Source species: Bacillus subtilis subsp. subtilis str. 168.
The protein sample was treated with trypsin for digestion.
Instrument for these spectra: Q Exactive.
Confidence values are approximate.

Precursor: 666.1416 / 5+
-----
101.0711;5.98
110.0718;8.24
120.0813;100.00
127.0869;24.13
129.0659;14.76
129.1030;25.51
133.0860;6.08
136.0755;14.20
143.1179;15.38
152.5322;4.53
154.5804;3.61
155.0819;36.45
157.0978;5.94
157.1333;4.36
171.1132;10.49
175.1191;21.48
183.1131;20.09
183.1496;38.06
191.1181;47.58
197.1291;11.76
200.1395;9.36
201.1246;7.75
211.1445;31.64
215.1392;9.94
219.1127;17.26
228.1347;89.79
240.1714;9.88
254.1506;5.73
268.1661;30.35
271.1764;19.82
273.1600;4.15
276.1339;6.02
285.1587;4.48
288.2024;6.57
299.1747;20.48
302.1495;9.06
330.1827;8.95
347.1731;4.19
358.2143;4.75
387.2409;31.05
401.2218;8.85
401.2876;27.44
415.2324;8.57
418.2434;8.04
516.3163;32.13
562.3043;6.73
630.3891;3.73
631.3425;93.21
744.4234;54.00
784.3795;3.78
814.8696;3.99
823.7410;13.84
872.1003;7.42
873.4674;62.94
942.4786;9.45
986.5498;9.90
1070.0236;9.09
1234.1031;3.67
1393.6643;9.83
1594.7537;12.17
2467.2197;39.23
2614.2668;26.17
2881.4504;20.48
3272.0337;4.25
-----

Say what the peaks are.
{"a(2)": 101.0711, "H immonium": 110.0718, "F immonium": 120.0813, "int. GP-CO": 127.0869, "b(2)": 129.0659, "int. GV-CO": 129.1030, "Y immonium": 136.0755, "int. VA-CO": 143.1179, "int. GP": 155.0819, "int. GV": 157.0978, "int. VA": 171.1132, "y(1)": 175.1191, "int. PL-CO": 183.1496, "int. AF-CO": 191.1181, "a(3)": 200.1395, "int. PL": 211.1445, "int. AF": 219.1127, "b(3)": 228.1347, "int. GPL": 268.1661, "y(2)-NH3": 271.1764, "int. AFG": 276.1339, "y(2)": 288.2024, "b(4)": 299.1747, "int. FGP": 302.1495, "int. PLF": 358.2143, "y(3)": 401.2876, "int. FGPL": 415.2324, "y(4)": 516.3163, "y(5)": 631.3425, "y(6)": 744.4234, "y(22)^3+": 872.1003, "y(7)": 873.4674, "y(8)": 986.5498, "y(18)-H2O^2+": 1070.0236, "y(21)^2+": 1234.1031, "y(21)": 2467.2197, "y(22)": 2614.2668, "y(25)": 2881.4504}

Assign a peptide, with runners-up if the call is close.
AGVAFGPLFPGRPDSAHQKDEYIEIDDLLR (prob. 99%)

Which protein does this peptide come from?
Putative dipeptidase YtjP (ytjP, O34944), residues 420 to 449.

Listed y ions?
y1, y2, y3, y4, y5, y6, y7, y8, y21, y22 and y25.